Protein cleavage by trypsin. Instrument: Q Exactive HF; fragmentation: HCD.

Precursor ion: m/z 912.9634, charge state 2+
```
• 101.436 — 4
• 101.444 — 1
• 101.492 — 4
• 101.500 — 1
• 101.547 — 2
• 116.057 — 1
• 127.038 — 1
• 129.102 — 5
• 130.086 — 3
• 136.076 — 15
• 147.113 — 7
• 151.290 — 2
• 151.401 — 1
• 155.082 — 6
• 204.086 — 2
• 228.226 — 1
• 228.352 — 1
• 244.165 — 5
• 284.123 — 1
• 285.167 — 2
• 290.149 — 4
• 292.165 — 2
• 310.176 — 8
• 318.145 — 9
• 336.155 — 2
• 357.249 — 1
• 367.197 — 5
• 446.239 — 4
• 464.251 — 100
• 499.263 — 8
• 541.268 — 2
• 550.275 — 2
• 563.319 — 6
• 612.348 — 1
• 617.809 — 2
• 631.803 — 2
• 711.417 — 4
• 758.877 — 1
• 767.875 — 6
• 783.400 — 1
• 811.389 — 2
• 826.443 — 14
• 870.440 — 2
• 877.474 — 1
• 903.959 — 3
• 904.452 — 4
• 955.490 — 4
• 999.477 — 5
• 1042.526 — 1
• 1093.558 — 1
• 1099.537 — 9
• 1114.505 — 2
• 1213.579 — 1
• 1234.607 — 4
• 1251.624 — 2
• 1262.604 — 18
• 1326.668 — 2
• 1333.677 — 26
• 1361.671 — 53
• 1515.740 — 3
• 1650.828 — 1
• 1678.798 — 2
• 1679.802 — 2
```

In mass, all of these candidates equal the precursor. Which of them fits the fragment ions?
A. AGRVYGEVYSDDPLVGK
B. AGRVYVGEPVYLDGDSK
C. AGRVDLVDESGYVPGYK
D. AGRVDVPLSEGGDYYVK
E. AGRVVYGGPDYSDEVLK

AGRVDLVDESGYVPGYK, candidate C. Matched b and y ions stand at 4 for A, 3 for B, 25 for C, 5 for D and 3 for E.

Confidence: very strong, 99%
Matched peaks:
129.102 y1-H2O+
130.086 y1-NH3+
136.076 Imm-Y
147.113 y1+
155.082 int PG
285.167 b3+
292.165 y2-H2O+
310.176 y2+
318.145 int PGY
367.197 y3+
446.239 y4-H2O+
464.251 y4+
499.263 b5+
541.268 b11-H2O++
550.275 b11++
563.319 y5+
612.348 b6+
631.803 b12++
711.417 b7+
783.400 y7+
826.443 b8+
870.440 y8+
903.959 parent-H2O++
904.452 parent-NH3++
955.490 b9+
999.477 y9+
1042.526 b10+
1099.537 b11+
1114.505 y10+
1213.579 y11+
1234.607 a12+
1262.604 b12+
1326.668 y12+
1333.677 a13+
1361.671 b13+
1515.740 b15+
1678.798 b16+
1679.802 b16+ 13C